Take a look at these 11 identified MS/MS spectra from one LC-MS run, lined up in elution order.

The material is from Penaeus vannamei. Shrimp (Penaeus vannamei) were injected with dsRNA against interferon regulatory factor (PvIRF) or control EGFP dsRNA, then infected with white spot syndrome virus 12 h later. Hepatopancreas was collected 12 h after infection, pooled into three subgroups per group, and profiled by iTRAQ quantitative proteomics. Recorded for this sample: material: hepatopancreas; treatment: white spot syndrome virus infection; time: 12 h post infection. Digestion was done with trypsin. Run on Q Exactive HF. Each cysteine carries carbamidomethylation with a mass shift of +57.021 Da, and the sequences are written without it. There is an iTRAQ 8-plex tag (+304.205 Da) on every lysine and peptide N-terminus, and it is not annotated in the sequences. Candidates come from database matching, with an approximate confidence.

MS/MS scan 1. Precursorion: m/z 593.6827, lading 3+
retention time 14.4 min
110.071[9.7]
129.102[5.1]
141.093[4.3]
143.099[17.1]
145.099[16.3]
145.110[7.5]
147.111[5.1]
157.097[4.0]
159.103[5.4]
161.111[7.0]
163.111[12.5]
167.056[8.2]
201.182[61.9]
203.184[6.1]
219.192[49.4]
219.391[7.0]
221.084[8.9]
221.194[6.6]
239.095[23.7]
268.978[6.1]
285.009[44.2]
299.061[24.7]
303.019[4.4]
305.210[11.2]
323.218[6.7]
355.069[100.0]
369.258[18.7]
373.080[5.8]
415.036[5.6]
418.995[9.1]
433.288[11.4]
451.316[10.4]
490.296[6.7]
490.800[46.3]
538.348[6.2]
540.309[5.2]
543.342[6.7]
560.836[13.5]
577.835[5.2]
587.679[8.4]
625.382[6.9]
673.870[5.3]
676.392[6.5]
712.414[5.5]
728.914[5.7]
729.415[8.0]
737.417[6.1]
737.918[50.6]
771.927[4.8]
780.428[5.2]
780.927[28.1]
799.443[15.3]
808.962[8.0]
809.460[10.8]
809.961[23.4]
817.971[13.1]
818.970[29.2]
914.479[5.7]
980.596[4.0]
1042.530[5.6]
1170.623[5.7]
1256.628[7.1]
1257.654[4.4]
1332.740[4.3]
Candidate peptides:
1. KQDSSSSK, very high
Ions assigned: 305.210 -> tag ion; 369.258 -> b(1)^2; 433.288 -> b(2)^2; 451.316 -> y(1); 490.800 -> b(3)^2; 538.348 -> y(2); 577.835 -> b(5)^2; 587.679 -> p-18^3; 625.382 -> y(3); 712.414 -> y(4); 799.443 -> y(5); 914.479 -> y(6); 980.596 -> b(3); 1042.530 -> y(7)

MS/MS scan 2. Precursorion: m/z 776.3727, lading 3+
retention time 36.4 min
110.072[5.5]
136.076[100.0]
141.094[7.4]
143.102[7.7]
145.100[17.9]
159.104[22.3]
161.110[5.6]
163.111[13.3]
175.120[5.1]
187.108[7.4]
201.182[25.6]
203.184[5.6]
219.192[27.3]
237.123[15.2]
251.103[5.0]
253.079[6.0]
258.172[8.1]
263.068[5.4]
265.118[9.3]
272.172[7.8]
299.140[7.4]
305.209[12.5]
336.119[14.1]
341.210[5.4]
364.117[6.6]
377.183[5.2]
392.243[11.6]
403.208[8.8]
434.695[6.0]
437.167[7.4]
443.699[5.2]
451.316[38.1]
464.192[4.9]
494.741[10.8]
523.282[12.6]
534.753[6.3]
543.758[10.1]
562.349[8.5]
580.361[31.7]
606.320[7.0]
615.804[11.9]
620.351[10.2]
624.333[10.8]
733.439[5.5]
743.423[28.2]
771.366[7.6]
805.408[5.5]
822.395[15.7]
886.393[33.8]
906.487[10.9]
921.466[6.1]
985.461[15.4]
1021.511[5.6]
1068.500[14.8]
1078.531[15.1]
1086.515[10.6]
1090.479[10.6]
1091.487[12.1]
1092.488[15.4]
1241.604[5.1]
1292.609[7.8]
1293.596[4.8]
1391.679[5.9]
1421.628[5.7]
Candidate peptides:
1. SMTM(+15.99)DVTYGDYYEK, very high
Ions assigned: 136.076 -> Y immonium; 237.123 -> int TY-28; 263.068 -> int M(+15.99)D; 265.118 -> int TY; 336.119 -> int YGD; 364.117 -> int TM(+15.99)D; 392.243 -> b(1); 437.167 -> int TYGD; 451.316 -> y(1); 523.282 -> b(2); 562.349 -> y(2)-18; 580.361 -> y(2); 606.320 -> b(3)-18; 624.333 -> b(3); 743.423 -> y(3); 771.366 -> b(4); 822.395 -> b(5)-64; 886.393 -> b(5); 906.487 -> y(4); 921.466 -> b(6)-64; 985.461 -> b(6); 1021.511 -> y(5); 1068.500 -> b(7)-18; 1078.531 -> y(6); 1086.515 -> b(7); 1241.604 -> y(7); 1421.628 -> b(10)

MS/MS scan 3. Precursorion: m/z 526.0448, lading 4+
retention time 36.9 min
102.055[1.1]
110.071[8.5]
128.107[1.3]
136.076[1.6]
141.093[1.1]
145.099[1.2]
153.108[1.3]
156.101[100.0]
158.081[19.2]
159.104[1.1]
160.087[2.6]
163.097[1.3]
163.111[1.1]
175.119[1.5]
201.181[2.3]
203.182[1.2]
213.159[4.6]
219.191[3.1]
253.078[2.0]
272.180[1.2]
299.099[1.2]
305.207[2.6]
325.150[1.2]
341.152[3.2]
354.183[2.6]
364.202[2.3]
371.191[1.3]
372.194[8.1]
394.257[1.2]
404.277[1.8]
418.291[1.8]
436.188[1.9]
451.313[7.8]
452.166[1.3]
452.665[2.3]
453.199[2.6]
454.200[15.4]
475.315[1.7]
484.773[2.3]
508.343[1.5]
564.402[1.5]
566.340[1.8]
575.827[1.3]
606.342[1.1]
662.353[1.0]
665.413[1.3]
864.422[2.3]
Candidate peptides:
1. LGHDLQLSHMVDK, high
Ions assigned: 110.071 -> H immonium; 364.202 -> b(4)^2; 418.291 -> b(1); 451.313 -> y(1); 475.315 -> b(2); 484.773 -> b(6)^2; 566.340 -> y(2); 575.827 -> b(8)-18^2; 665.413 -> y(3)

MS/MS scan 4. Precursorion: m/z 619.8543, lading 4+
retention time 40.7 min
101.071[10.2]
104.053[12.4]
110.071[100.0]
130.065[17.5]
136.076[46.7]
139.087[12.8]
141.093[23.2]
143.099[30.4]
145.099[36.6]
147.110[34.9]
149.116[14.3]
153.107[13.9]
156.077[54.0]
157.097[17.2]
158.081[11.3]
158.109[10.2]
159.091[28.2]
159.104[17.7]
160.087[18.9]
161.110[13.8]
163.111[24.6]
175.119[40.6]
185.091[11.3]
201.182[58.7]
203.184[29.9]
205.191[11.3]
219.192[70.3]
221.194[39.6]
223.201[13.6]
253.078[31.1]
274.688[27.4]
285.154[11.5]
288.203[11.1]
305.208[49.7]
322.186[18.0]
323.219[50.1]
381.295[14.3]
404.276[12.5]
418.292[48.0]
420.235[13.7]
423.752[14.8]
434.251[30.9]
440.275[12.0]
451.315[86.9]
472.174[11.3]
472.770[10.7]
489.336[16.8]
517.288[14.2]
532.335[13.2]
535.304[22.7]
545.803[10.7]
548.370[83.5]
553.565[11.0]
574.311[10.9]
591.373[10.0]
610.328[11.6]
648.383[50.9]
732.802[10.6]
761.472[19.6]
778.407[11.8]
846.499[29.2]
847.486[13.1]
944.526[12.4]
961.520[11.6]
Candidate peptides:
1. ETLLGGSAGGAVVVDPSNPK, high
Ions assigned: 274.688 -> y(2)^2; 285.154 -> int GGAV; 423.752 -> y(5)^2; 434.251 -> b(1); 451.315 -> y(1); 517.288 -> b(2)-18; 535.304 -> b(2); 548.370 -> y(2); 648.383 -> b(3); 761.472 -> b(4); 846.499 -> y(5); 944.526 -> b(7)-18; 961.520 -> y(6)

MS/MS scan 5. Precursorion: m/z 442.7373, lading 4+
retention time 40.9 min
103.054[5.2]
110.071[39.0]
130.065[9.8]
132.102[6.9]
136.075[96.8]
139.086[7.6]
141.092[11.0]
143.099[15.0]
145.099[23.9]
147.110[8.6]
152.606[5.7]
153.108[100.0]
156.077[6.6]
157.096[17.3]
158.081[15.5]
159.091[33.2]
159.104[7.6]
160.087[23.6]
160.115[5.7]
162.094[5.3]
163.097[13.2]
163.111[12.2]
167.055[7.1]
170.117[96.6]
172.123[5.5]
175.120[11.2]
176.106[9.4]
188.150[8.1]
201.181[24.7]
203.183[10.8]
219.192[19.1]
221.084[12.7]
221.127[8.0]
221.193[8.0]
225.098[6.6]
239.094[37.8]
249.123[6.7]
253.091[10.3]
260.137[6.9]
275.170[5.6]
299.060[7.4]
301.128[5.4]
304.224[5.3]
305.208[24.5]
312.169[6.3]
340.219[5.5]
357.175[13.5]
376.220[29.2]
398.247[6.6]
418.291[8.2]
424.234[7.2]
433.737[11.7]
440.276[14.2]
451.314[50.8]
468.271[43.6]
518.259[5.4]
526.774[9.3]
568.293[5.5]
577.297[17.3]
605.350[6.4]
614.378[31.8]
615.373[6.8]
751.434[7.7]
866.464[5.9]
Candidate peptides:
1. YFTWDHYK, very high
Ions assigned: 110.071 -> H immonium; 136.075 -> Y immonium; 159.091 -> W immonium; 305.208 -> tag ion; 376.220 -> y(3)^2; 433.737 -> y(4)^2; 440.276 -> a(1); 451.314 -> y(1); 468.271 -> b(1); 518.259 -> y(5)-17^2; 526.774 -> y(5)^2; 568.293 -> y(6)-18^2; 577.297 -> y(6)^2; 614.378 -> y(2); 751.434 -> y(3); 866.464 -> y(4)

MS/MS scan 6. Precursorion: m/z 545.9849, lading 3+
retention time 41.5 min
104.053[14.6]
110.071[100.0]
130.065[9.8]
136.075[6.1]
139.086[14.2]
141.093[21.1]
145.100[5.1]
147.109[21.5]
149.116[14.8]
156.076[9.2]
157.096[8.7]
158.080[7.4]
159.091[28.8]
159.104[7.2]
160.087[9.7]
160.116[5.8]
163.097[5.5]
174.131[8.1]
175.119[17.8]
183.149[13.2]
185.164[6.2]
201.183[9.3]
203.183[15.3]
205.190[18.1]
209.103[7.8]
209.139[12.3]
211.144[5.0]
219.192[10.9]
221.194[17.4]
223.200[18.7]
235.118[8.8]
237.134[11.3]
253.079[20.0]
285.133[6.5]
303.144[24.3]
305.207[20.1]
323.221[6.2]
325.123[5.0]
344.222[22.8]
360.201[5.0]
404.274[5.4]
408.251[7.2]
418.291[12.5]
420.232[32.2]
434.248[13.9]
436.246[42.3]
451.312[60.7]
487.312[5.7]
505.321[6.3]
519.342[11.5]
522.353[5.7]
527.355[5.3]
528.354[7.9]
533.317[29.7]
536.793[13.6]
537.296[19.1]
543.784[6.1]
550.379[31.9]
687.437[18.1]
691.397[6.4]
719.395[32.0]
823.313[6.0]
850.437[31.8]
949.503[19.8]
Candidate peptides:
1. DIWMVHVK, very high
Ions assigned: 104.053 -> M immonium; 110.071 -> H immonium; 159.091 -> W immonium; 305.207 -> tag ion; 344.222 -> y(3)^2; 420.232 -> b(1); 451.312 -> y(1); 505.321 -> a(2); 533.317 -> b(2); 543.784 -> b(6)^2; 550.379 -> y(2); 687.437 -> y(3); 691.397 -> a(3); 719.395 -> b(3); 850.437 -> b(4); 949.503 -> b(5)

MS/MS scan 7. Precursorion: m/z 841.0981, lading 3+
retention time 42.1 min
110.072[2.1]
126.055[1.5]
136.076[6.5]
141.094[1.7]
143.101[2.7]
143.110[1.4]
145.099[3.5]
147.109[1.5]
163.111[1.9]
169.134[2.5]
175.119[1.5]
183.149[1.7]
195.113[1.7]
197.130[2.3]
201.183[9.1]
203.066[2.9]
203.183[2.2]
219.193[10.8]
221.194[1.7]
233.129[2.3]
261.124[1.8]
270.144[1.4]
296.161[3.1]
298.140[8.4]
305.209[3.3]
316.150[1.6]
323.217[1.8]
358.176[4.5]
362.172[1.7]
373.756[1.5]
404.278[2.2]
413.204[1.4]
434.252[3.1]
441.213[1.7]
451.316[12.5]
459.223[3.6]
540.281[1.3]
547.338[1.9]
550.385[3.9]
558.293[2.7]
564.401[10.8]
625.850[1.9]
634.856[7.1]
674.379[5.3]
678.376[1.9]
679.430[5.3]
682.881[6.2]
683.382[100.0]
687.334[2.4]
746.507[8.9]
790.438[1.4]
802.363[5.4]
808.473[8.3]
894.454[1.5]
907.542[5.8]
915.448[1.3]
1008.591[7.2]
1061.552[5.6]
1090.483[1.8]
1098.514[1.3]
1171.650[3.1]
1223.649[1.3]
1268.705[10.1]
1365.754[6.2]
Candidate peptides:
1. ELMSEM(+15.99)GYDGDNIPVVK, high
Ions assigned: 136.076 -> Y immonium; 373.756 -> y(4)^2; 434.252 -> b(1); 451.316 -> y(1); 547.338 -> b(2); 550.385 -> y(2); 678.376 -> b(3); 746.507 -> y(4); 894.454 -> b(5); 1098.514 -> b(7)

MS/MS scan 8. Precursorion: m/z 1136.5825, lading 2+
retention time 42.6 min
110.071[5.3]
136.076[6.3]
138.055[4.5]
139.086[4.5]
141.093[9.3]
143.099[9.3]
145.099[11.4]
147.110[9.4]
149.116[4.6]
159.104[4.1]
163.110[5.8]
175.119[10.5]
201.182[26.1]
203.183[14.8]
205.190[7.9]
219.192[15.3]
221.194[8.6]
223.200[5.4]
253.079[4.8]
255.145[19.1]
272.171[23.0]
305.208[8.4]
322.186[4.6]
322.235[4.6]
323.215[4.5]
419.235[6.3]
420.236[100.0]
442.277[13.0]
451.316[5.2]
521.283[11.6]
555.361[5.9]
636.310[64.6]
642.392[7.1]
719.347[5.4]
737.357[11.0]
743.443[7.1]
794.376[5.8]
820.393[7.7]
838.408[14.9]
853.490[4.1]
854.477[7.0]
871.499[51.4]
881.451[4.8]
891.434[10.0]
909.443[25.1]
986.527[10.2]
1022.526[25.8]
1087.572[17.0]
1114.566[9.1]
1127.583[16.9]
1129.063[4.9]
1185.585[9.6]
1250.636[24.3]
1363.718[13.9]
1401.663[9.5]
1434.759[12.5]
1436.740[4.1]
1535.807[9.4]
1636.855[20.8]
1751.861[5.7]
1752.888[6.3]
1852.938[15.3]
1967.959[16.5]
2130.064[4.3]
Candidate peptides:
1. DTDTTALYTDQTSLGLPR, very high
Ions assigned: 136.076 -> Y immonium; 175.119 -> y(1); 255.145 -> y(2)-17; 272.171 -> y(2); 420.236 -> b(1); 442.277 -> y(4); 521.283 -> b(2); 555.361 -> y(5); 636.310 -> b(3); 642.392 -> y(6); 719.347 -> b(4)-18; 737.357 -> b(4); 743.443 -> y(7); 820.393 -> b(5)-18; 838.408 -> b(5); 853.490 -> y(8)-18; 854.477 -> y(8)-17; 871.499 -> y(8); 881.451 -> a(6); 891.434 -> b(6)-18; 909.443 -> b(6); 986.527 -> y(9); 1022.526 -> b(7); 1087.572 -> y(10); 1127.583 -> p-18^2; 1185.585 -> b(8); 1250.636 -> y(11); 1363.718 -> y(12); 1401.663 -> b(10); 1434.759 -> y(13); 1535.807 -> y(14); 1636.855 -> y(15); 1751.861 -> y(16); 1852.938 -> y(17)

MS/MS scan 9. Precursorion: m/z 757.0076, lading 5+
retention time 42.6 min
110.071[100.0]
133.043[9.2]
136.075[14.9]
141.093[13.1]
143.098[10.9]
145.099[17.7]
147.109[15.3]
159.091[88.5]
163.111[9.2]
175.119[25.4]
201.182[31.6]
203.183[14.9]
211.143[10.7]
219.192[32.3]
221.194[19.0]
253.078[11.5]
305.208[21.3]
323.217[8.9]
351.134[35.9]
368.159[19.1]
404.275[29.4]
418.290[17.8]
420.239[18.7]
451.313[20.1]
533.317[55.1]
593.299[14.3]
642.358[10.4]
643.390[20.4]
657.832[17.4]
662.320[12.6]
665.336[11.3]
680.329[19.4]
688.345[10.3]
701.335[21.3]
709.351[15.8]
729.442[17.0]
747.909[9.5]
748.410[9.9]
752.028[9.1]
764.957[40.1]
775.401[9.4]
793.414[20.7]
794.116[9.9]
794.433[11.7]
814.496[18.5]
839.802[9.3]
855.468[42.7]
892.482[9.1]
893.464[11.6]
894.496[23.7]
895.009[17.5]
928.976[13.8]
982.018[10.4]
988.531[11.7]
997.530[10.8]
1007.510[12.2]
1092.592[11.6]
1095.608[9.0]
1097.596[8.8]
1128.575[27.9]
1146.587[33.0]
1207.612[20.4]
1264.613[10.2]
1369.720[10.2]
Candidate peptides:
1. CGASLVDEQHLITGAHCVAGLKPDQIQVR, very high
Ions assigned: 110.071 -> H immonium; 133.043 -> C(cam) immonium; 175.119 -> y(1); 593.299 -> b(3); 642.358 -> y(14)^3; 643.390 -> y(5); 662.320 -> b(4)-18; 665.336 -> b(16)^3; 680.329 -> b(4); 701.335 -> b(10)^2; 729.442 -> y(10)^2; 764.957 -> y(11)^2; 793.414 -> b(5); 794.116 -> y(19)^3; 814.496 -> y(12)^2; 839.802 -> y(20)^3; 855.468 -> y(7); 892.482 -> b(6); 893.464 -> b(14)^2; 894.496 -> y(13)^2; 928.976 -> b(15)^2; 1007.510 -> b(7); 1264.613 -> b(9)

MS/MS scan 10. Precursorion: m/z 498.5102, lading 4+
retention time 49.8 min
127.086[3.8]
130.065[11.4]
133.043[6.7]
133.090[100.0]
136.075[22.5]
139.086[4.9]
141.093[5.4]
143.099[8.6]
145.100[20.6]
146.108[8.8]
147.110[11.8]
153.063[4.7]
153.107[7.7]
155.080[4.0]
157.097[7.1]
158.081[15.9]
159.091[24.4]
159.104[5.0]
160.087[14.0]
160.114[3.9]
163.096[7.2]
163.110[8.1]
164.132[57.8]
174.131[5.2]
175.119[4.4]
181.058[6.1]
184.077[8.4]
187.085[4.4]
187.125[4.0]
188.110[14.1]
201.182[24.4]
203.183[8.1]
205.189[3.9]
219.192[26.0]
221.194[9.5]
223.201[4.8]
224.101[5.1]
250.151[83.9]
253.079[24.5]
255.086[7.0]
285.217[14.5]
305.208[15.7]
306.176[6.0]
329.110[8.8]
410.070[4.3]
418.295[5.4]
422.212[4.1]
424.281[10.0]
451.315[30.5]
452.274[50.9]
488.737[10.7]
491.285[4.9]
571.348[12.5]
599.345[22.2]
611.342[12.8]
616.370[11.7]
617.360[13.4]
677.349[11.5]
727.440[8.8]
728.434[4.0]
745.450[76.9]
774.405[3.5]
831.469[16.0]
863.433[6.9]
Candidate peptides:
1. WGEWLGPSYCK, high
Ions assigned: 133.043 -> C(cam) immonium; 136.075 -> Y immonium; 159.091 -> W immonium; 305.208 -> tag ion; 306.176 -> y(2)^2; 422.212 -> y(4)-18^2; 451.315 -> y(1); 491.285 -> b(1); 611.342 -> y(2); 677.349 -> b(3); 774.405 -> y(3); 863.433 -> b(4)

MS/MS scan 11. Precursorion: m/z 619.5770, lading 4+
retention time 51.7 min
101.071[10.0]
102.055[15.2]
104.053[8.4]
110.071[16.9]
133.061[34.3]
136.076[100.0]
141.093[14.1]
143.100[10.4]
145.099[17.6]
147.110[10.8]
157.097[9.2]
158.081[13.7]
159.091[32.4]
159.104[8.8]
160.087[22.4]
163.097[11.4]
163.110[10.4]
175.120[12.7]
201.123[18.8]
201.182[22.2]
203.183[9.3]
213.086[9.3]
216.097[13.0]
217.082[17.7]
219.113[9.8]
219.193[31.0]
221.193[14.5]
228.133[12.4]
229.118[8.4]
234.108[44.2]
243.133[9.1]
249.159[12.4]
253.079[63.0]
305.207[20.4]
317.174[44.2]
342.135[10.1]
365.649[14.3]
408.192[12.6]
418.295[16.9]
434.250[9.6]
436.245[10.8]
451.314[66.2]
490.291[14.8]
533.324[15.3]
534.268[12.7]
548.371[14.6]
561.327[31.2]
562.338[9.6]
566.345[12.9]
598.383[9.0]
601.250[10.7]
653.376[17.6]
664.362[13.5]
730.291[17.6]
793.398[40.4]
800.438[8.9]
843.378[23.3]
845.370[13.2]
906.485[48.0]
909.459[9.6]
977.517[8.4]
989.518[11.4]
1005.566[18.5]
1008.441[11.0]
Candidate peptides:
1. GQALEDALQETSQFSDK, high
Ions assigned: 101.071 -> Q immonium; 102.055 -> E immonium; 451.314 -> y(1); 490.291 -> b(2); 561.327 -> b(3); 566.345 -> y(2); 653.376 -> y(3); 800.438 -> y(4); 989.518 -> b(7)